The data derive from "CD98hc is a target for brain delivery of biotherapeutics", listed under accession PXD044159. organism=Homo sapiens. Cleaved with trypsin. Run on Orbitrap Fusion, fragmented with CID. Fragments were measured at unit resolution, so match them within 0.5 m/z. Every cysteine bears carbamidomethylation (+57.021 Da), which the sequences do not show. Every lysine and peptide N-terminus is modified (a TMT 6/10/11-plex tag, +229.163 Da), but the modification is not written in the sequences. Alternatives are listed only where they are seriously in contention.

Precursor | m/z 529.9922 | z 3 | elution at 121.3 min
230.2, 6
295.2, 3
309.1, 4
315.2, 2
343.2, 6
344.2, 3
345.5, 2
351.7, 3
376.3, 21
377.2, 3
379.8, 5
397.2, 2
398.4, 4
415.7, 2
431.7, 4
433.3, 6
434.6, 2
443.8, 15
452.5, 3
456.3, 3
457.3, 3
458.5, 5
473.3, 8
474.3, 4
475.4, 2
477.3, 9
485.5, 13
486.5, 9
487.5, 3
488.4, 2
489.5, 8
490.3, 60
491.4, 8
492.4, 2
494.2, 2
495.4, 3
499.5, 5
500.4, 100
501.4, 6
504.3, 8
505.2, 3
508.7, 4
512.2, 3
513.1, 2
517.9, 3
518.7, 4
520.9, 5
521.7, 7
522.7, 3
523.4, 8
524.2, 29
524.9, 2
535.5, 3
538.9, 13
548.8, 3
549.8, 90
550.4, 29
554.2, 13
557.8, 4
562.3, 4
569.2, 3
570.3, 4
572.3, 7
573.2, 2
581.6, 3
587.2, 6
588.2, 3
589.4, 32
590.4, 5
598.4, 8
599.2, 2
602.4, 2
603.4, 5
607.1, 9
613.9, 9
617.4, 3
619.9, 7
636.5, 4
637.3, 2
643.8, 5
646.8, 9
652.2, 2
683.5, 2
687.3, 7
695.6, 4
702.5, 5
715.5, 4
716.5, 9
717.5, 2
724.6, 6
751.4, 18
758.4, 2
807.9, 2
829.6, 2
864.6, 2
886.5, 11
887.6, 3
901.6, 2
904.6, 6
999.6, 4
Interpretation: VIGVCQLVNK
ID confidence: 0.99
Other possibilities: -
Modified residues: only the fixed ones
Chemical formula: C65[13C]8H128N16[15N]2O18S
Calculated monoisotopic mass: 1586.9584 Da
Precursor error: -2.3 ppm
Share of listed intensity explained: 50%
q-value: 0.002
Annotated peaks:
mz,ion
376.3,y1
490.3,y2
589.4,y3
702.5,y4
415.7,y5^2
598.4,b4
758.4,b5
886.5,b6
443.8,b6^2
999.6,b7
500.4,b7^2
549.8,b8^2
607.1,b9^2
524.2,precursor-H2O^3
377.2,y1 isotope
491.4,y2 isotope
590.4,y3 isotope
599.2,b4 isotope
887.6,b6 isotope